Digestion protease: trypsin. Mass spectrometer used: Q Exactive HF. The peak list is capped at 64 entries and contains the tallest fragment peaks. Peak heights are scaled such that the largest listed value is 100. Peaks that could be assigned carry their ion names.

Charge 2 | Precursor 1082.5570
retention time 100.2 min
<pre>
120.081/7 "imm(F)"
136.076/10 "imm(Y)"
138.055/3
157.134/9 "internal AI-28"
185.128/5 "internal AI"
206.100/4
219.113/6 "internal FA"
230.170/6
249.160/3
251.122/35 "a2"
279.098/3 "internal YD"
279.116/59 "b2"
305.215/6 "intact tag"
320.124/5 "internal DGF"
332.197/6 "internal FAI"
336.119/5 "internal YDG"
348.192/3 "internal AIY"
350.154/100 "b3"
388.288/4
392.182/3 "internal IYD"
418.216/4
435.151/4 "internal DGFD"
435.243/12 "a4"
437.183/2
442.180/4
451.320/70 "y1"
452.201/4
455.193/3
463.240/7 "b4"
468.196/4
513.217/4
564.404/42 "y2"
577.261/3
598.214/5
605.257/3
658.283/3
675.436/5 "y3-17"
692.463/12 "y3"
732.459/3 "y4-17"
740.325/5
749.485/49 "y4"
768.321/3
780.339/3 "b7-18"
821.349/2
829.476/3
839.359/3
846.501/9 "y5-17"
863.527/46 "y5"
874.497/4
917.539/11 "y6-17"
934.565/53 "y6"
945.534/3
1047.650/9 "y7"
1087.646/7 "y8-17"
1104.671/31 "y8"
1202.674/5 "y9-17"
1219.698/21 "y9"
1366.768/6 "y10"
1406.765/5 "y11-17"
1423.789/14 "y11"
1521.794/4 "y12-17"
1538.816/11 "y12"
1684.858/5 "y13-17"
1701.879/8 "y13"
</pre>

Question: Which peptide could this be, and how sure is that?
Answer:
- MFAIYDGFDGLANGQIK(+304.21)	high

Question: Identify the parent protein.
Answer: ATP-dependent 6-phosphofructokinase, platelet type (Pfkp, P47860), residues 443 to 459.

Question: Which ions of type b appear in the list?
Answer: b2, b3 and b4.

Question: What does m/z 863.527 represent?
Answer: The peak at m/z 863.527 is y5: the last 5 residues (NGQIK), charge 1+.

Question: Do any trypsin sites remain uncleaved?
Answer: Missed sites: 0.